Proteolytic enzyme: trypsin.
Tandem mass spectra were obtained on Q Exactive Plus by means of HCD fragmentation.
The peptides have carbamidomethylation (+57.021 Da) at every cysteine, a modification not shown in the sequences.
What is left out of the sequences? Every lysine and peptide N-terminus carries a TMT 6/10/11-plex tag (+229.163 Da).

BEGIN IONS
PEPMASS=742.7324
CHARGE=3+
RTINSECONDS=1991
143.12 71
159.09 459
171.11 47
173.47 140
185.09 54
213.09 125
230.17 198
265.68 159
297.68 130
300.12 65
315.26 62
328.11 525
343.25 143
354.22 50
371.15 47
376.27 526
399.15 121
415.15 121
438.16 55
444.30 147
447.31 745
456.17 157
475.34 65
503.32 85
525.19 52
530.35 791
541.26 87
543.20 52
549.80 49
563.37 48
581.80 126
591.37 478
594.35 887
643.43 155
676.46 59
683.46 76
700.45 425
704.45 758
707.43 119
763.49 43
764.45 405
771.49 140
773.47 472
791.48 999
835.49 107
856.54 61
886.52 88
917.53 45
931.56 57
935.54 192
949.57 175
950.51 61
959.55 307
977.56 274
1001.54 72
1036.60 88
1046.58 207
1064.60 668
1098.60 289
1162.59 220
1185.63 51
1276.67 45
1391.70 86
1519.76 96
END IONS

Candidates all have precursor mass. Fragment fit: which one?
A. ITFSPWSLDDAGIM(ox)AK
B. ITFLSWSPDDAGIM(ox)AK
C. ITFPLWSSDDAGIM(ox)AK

ITFLSWSPDDAGIM(ox)AK, labeled B. Counting the matched b and y ions gives 15 for A, 21 for B and 15 for C.

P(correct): 99%
Ion assignments: int GI-CO (143.12), Imm-W (159.09), int GI (171.11), int SP (185.09), int PD (213.09), tag ion (230.17), y3-CH4SO++ (265.68), y3++ (297.68), int SPD (300.12), a1+ (315.26), int PDD (328.11), b1+ (343.25), y4++ (354.22), y1+ (376.27), int PDDA (399.15), int SPDD (415.15), b2+ (444.30), y2+ (447.31), int PDDAG (456.17), y3-CH4SO+ (530.35), y9-CH4SO++ (549.80), a3+ (563.37), y9++ (581.80), b3+ (591.37), y3+ (594.35), y4-CH4SO+ (643.43), a4+ (676.46), y5-CH4SO+ (700.45), b4+ (704.45), y4+ (707.43), a5+ (763.49), y5+ (764.45), y6-CH4SO+ (771.49), b5-H2O+ (773.47), b5+ (791.48), y6+ (835.49), y7-CH4SO+ (886.52), a6+ (949.57), y7+ (950.51), b6-H2O+ (959.55), b6+ (977.56), y8-CH4SO+ (1001.54), a7+ (1036.60), b7-H2O+ (1046.58), b7+ (1064.60), y9-CH4SO+ (1098.60), y9+ (1162.59), y10-CH4SO+ (1185.63), b9+ (1276.67), b10+ (1391.70), b12+ (1519.76)